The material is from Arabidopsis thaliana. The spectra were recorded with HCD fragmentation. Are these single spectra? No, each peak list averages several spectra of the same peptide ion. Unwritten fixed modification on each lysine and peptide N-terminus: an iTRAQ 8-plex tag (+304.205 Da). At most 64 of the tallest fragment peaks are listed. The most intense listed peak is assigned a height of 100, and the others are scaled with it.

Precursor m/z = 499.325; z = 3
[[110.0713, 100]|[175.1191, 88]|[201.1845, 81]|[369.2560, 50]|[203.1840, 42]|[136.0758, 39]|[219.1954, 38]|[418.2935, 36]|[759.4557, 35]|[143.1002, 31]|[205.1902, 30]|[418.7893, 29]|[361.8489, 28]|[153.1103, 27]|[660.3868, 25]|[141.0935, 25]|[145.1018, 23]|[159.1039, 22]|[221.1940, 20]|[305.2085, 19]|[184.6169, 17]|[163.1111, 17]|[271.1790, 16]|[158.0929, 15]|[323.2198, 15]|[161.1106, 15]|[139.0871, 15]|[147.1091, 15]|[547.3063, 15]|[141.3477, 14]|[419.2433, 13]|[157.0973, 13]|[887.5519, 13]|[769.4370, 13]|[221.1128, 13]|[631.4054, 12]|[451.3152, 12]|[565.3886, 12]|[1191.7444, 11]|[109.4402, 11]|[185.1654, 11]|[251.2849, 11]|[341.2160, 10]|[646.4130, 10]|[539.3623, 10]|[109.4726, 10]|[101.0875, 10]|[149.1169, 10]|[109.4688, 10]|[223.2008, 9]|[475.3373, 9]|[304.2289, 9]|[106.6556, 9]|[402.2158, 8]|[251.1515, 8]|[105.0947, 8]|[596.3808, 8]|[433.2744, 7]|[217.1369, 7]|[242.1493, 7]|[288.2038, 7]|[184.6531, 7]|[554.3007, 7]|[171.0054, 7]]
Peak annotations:
175.1191: y(1)+
288.2038: y(2)+
419.2433: y(3)+
547.3063: y(4)+
660.3868: y(5)+
759.4557: y(6)+
369.2560: b(1)++
418.7893: b(2)++
475.3373: b(3)++
539.3623: b(4)++
158.0929: y(1)-NH3+
271.1790: y(2)-NH3+
402.2158: y(3)-NH3+
1191.7444: b(5)-NH3+
341.2160: internal VLQ
305.2085: cleaved tag
Proposed peptide: KVLQMLR [0.99]
Share of listed intensity explained: 28%
Cleavages seen: 6 of 6
Residues whose order the peaks leave open: none